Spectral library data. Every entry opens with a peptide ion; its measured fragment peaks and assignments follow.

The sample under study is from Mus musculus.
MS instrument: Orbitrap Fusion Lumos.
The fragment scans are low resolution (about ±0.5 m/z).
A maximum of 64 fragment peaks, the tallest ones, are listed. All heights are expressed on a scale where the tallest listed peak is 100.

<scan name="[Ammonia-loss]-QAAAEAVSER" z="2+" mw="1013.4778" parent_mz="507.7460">
<masses>127.07 129.14 130.10 136.20 143.11 147.11 158.06 159.06 169.05 173.23 175.17 183.19 201.08 217.21 226.12 227.13 245.08 254.10 255.23 260.25 269.11 272.15 275.14 284.18 297.18 301.12 306.08 325.18 344.24 357.15 361.11 374.11 391.17 392.12 407.13 415.88 427.23 435.32 436.27 445.28 446.18 454.22 455.11 466.23 473.31 489.24 490.26 491.12 499.18 543.25 555.78 558.38 561.34 562.32 625.26 642.56 672.35 673.30 690.26 691.23 744.45 745.35 761.36 762.41</masses>
<heights>14 67 19 26 18 20 12 14 17 12 77 24 37 11 41 10 9 43 11 12 10 29 18 13 23 9 12 38 18 15 9 14 52 11 10 33 9 11 12 19 9 18 12 9 13 9 52 13 19 10 9 14 100 23 10 9 28 9 68 13 20 12 14 9</heights>
<ann>"" "" "" "" "" "" "" "" "" "" "y1" "b2" "" "" "a3" "" "" "b3" "" "" "" "" "" "" "a4" "" "" "b4" "" "" "" "" "y3" "y3 M+1" "" "" "" "" "" "" "" "b5" "" "" "" "" "y4" "y4 M+1" "" "" "" "" "y5" "y5 M+1" "" "" "y6-18" "" "y6" "y6 M+1" "" "" "y7" ""</ann>
</scan>
ID confidence: 0.99